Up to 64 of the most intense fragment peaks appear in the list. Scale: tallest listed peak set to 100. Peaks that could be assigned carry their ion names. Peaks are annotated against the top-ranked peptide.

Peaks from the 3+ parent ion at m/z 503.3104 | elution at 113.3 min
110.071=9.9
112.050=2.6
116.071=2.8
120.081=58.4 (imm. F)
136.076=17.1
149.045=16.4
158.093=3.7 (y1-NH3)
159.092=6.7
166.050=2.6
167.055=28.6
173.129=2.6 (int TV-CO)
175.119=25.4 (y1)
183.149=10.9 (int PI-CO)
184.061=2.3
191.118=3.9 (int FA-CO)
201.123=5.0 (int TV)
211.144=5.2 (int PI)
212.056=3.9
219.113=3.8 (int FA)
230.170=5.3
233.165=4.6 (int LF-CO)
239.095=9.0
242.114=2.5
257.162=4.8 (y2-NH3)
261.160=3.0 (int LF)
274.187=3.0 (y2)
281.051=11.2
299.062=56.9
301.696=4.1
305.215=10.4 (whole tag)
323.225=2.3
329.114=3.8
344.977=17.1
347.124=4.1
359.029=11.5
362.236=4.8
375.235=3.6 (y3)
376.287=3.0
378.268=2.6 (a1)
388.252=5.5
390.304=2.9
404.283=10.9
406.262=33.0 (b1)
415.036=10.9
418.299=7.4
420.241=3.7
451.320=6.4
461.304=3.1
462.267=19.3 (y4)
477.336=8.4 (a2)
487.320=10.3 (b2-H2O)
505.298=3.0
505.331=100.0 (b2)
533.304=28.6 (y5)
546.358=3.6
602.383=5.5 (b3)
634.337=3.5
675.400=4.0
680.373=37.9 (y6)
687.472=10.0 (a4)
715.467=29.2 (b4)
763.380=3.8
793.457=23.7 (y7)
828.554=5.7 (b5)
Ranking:
1. (tmtpro)-TVPILFASTVR, 0.99
Mods: a TMTpro tag on the N-terminus
Formula: C64[13C]7H119N15[15N]2O18
Calculated mass: 1506.9095 Da
Precursor error: -0.1 ppm
Bond coverage: 10 of 10
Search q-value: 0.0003
Taxon: Homo sapiens
Measured neutral mass: 1506.909 Da

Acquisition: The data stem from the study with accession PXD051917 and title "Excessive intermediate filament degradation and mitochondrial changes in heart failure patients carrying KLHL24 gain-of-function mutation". Source organism: Homo sapiens. Digestion enzyme: trypsin. Fragment spectra were generated by HCD and measured on Orbitrap Exploris 480.